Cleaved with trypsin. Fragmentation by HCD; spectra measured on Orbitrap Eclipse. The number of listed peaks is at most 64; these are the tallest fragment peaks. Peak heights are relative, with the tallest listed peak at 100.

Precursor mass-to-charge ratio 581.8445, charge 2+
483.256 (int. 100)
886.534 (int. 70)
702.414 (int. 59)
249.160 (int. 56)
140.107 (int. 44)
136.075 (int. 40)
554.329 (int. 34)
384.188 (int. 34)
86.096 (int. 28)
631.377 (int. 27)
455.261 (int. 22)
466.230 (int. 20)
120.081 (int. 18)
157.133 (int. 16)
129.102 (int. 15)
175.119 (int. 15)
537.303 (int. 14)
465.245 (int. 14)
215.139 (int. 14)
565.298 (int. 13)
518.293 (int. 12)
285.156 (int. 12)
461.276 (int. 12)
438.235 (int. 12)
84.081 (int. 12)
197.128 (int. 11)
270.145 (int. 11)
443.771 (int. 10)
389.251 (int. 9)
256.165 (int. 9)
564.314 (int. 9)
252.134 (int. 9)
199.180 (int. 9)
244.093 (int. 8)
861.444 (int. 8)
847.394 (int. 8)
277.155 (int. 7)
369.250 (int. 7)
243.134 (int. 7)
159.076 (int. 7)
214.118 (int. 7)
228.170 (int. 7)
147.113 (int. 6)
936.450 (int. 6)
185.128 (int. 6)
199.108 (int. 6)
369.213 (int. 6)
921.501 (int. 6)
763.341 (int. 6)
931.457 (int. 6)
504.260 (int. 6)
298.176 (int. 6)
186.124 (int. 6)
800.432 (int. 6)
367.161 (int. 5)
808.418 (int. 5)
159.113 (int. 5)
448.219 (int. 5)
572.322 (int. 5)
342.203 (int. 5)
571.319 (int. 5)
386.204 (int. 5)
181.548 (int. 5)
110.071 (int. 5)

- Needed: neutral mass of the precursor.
  By the relation M = (m/z − 1.00728) × 2, M is 1161.674 Da.

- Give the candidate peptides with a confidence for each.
  YIK(+56.03)ALETLR (high, 90%)

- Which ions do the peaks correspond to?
  y1 = 175.119, y3 = 389.251, y4 = 518.293, y5 = 631.377, y6 = 702.414, y7 = 886.534, y7++ = 443.771, b2 = 277.155, b3 = 461.276, a2 = 249.160, IK(+56.03)A internal = 369.250, immonium L/I = 86.096, immonium Y = 136.075

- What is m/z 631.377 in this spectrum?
  Peak at m/z 631.377, assigned y5: the last 5 residues (LETLR), charge 1+.

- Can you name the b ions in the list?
  b2 and b3.

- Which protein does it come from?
  DNA repair protein RAD50 (RAD50, Q92878, Homo sapiens), residues 185 to 193.

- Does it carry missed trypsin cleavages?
  The peptide contains none.